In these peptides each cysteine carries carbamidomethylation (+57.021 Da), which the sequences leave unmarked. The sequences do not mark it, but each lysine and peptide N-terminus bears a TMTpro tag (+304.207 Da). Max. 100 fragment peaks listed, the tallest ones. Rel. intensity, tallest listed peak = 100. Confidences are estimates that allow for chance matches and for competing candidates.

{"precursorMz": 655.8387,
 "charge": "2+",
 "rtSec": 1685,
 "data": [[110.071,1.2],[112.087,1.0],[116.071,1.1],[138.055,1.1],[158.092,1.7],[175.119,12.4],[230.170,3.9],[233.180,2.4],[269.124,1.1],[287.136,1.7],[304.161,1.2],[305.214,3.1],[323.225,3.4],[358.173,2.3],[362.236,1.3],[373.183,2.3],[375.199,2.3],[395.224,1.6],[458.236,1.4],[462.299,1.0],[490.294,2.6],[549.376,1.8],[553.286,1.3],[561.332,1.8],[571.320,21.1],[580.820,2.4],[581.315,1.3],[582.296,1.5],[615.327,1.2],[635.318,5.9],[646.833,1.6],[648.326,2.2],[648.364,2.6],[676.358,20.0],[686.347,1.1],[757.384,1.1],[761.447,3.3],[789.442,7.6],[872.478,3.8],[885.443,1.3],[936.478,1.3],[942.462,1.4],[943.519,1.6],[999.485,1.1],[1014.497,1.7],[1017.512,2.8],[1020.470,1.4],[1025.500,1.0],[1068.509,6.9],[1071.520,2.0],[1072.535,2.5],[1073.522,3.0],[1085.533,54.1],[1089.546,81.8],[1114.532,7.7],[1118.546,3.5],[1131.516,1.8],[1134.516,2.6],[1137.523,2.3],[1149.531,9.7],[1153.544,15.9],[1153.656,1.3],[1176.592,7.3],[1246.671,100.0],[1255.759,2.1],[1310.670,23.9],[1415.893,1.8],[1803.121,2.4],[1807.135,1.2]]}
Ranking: {"GQADLM[+15.9949]AER": 0.90}
Mods: oxidation on M6
Molecular formula: C47[13C]7H92N14[15N]2O19S
Mass error: +0.6 ppm
Cleavages seen: 8 of 8
Species: Rattus norvegicus
Fragment matches:
mz,ion
175.119,y1
304.161,y2
375.199,y3
635.318,y5
362.236,b1
490.294,b2
561.332,b3
676.358,b4
789.442,b5
936.478,b6
158.092,y1-NH3
287.136,y2-NH3
358.173,y3-NH3
458.236,y4-CH4SO
571.320,y5-CH4SO
686.347,y6-CH4SO
757.384,y7-CH4SO
885.443,y8-CH4SO
872.478,b6-CH4SO
943.519,b7-CH4SO
1118.546,b8-H2O
462.299,a2
648.364,a4
761.447,a5
646.833,precursor-H2O++
1310.670,precursor
112.087,imm. R-NH3
305.214,tag ion

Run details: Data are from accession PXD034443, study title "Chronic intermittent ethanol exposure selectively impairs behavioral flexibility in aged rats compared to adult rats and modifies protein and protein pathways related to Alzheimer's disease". Species of origin: Rattus norvegicus. Sample details: material: hippocampus; time: aged (70 weeks old at start); tmt mix: ethanol gavage and water gavage rats; fraction: 14. enzyme=trypsin. MS used: Q Exactive HF.